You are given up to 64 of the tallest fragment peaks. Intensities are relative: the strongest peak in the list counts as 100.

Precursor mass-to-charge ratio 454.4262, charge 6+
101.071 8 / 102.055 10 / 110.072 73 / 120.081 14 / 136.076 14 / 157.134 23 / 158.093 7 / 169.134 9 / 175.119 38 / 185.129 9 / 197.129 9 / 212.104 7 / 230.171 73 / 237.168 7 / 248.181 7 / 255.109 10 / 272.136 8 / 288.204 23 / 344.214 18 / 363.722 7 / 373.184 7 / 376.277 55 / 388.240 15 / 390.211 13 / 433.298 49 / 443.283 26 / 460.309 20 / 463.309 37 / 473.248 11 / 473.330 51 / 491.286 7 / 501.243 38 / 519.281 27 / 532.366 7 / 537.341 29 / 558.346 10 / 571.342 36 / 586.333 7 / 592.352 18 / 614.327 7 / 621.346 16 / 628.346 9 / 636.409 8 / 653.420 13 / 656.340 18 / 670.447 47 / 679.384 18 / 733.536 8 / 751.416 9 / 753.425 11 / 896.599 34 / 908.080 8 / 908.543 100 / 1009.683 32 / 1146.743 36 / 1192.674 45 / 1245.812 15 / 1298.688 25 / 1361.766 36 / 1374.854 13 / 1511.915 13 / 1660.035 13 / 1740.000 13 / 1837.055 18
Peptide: DRTQIALSPNNHEVHIYK(tmt)K(tmt)
Confidence in the match: very strong
Runners-up: none found
Mods: a TMT 6/10/11-plex tag on K18 and a TMT 6/10/11-plex tag on K19 | Calculated mass: 2720.5128 Da | Cleavages seen: 14 of 18 | Precursor neutral mass: 2720.514 Da | Order not fixed by the main ion series: D1-R2, A6-S8
Peak assignments:
376.277,y1
733.536,y2
896.599,y3
1009.683,y4
1146.743,y5
1245.812,y6
1374.854,y7
1511.915,y8
1740.000,y10
1837.055,y11
272.136,b2
373.184,b3
501.243,b4
614.327,b5
255.109,b2-17
473.248,a4
586.333,a5
101.071,imm(Q)
102.055,imm(E)
110.072,imm(H)
136.076,imm(Y)
230.171,whole tag

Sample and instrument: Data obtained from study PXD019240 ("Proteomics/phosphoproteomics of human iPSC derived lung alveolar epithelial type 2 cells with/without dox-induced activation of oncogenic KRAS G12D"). Organism of origin: Homo sapiens. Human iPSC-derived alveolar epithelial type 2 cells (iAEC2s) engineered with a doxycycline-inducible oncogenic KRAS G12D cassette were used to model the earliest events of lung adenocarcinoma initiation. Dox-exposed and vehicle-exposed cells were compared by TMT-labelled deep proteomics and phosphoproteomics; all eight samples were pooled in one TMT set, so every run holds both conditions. The proteins were cleaved with trypsin. The mass spectrometer was Q Exactive HF-X. Processing: isotope clusters collapsed and converted to charge 1; other peaks left as measured.